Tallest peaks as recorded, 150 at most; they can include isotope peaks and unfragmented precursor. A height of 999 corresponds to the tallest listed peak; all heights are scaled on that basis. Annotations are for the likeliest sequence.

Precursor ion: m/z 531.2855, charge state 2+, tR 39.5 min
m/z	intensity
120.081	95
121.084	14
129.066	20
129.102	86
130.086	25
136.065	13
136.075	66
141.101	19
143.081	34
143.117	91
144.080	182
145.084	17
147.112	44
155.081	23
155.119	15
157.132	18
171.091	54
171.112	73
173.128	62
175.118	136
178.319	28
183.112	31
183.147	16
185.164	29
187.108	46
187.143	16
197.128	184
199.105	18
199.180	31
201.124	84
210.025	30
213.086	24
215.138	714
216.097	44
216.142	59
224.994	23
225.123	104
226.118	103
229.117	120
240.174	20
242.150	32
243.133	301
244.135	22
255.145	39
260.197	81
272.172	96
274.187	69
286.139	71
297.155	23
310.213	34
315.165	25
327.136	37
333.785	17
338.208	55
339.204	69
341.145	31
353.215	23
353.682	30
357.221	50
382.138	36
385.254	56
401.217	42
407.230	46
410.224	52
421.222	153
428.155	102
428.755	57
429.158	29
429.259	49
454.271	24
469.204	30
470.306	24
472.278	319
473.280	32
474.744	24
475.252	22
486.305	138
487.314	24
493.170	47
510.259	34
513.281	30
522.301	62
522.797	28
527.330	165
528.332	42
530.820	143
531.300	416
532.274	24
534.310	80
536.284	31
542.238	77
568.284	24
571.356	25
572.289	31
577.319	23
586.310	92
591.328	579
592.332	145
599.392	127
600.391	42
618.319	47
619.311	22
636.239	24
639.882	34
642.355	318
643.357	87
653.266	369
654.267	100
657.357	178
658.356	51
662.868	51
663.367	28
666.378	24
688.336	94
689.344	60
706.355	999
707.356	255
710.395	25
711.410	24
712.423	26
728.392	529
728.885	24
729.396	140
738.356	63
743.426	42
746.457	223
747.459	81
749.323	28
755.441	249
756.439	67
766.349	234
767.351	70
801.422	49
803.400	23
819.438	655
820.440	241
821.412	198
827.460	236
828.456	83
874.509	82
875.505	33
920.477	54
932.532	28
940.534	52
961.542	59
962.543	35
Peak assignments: {"175.118": "y1 +R", "274.187": "y2 +V", "421.222": "y3 +M(ox)", "534.310": "y4 +L", "591.328": "y5 +G", "706.355": "y6 +D", "353.682": "y6^2", "819.438": "y7 +L", "410.224": "y7^2", "932.532": "y8 +L", "243.133": "b2 +EL", "357.221": "y3-CH4SO", "470.306": "y4-CH4SO", "527.330": "y5-CH4SO", "642.355": "y6-CH4SO", "688.336": "y6-H2O", "755.441": "y7-CH4SO", "801.422": "y7-H2O", "401.217": "y7-H2O^2", "225.123": "b2-H2O", "338.208": "b3-H2O", "510.259": "b5-H2O", "215.138": "a2", "286.139": "int. LDG", "216.142": "a2+i", "244.135": "b2+i", "528.332": "y5-CH4SO+i", "592.332": "y5+i", "643.357": "y6-CH4SO+i", "689.344": "y6-H2O+i", "707.356": "y6+i", "756.439": "y7-CH4SO+i", "820.440": "y7+i"}
Putative IDs: {"ELLDGLM(ox)VR": 0.99}
Chemical formula: C45H80N12O15S
Error: -2.1 ppm
Backbone bonds with an ion: 8 of 8
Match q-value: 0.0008
Order not fixed by the main ion series: none

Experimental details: Proteins were cut into peptides with trypsin. Fragmentation by HCD; spectra measured on LTQ Orbitrap Elite.